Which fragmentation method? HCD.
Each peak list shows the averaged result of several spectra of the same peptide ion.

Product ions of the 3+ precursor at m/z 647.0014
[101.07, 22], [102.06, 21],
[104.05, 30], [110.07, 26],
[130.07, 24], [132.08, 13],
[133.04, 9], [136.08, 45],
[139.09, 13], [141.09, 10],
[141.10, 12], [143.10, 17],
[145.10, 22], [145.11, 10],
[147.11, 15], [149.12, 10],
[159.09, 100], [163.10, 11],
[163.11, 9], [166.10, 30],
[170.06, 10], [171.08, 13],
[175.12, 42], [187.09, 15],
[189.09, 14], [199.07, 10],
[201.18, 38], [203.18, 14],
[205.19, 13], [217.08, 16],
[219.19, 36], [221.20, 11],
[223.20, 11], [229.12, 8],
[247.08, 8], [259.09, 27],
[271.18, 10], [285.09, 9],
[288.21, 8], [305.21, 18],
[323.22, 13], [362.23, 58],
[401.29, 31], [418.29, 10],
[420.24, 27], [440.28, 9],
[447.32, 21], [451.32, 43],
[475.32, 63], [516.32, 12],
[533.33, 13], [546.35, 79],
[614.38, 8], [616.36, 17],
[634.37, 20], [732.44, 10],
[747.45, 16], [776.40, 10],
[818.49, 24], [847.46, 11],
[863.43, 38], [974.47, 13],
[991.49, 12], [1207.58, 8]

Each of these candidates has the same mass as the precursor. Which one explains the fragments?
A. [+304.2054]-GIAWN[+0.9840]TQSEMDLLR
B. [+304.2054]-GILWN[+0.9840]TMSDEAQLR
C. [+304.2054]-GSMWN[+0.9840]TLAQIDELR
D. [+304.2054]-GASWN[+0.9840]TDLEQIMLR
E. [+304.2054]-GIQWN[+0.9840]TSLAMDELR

A.

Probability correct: 99%
Peak assignments:
101.07: immonium Q
102.06: immonium E
104.05: immonium M
159.09: immonium W
175.12: y1
189.09: int. N[+0.9840]T-CO
199.07: int. N[+0.9840]T-H2O
217.08: int. N[+0.9840]T
229.12: int. DL
247.08: int. MD
271.18: y2-NH3
288.21: y2
305.21: cleaved tag
362.23: b1
401.29: y3
447.32: a2
475.32: b2
516.32: y4
546.35: b3
732.44: b4
776.40: y6
847.46: b5
863.43: y7
974.47: y8-NH3
991.49: y8
1207.58: y10